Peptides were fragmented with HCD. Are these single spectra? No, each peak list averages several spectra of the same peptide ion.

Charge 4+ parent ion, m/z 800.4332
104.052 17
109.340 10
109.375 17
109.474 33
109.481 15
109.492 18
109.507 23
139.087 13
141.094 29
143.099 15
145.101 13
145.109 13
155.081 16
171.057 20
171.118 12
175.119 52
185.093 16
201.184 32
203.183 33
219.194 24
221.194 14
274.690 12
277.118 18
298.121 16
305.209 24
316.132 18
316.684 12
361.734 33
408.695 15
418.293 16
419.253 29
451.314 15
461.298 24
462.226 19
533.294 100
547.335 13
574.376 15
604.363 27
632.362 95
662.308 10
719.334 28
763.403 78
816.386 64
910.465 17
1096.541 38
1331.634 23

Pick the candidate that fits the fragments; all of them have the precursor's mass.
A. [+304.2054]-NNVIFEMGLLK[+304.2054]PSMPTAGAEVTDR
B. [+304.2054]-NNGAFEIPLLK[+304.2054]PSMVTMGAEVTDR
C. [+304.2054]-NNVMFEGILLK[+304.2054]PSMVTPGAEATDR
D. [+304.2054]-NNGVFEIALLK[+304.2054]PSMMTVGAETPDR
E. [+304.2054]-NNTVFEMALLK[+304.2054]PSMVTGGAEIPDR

Final answer: C, [+304.2054]-NNVMFEGILLK[+304.2054]PSMVTPGAEATDR. Counting the matched b and y ions gives 5 for A, 3 for B, 13 for C, 3 for D and 3 for E.

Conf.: 99%
Annotation: y1 (175.119) | y4 (462.226) | y6 (662.308) | y7 (719.334) | y8 (816.386) | y8++ (408.695) | y13 (1331.634) | b1 (419.253) | b2 (533.294) | b3 (632.362) | b4 (763.403) | b5 (910.465) | b7 (1096.541) | a3 (604.363) | internal PG (155.081) | internal PS (185.093) | internal FE (277.118) | internal PSM-H2O (298.121) | internal PSM (316.132) | immonium M (104.052) | cleaved tag (305.209)